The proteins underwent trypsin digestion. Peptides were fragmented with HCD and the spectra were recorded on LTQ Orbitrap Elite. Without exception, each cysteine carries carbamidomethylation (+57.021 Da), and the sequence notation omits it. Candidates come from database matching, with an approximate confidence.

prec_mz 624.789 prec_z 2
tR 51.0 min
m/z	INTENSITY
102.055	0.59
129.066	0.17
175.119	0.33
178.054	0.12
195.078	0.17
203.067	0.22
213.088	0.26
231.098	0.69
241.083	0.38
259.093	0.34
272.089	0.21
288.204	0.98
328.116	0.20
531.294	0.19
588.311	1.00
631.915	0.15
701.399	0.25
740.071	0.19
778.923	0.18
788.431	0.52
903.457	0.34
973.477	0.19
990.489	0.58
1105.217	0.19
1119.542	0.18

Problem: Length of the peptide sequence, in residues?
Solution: The peptide is 11 residues long.

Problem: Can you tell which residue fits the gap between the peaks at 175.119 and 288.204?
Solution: Peak-to-peak difference 113.085; matches leucine or isoleucine (L/I), residue mass 113.084.

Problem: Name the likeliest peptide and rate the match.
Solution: EESDSLGQDLR
P(correct): 0.99

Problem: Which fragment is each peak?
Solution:
a1 102.055
y1 175.119
internal SD 203.067
a2 231.098
b2-H2O 241.083
b2 259.093
y2 288.204
b3-H2O 328.116
y4 531.294
y5 588.311
y6 701.399
y7 788.431
y8 903.457
y9 990.489
y10 1119.542

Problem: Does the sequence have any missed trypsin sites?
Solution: Zero.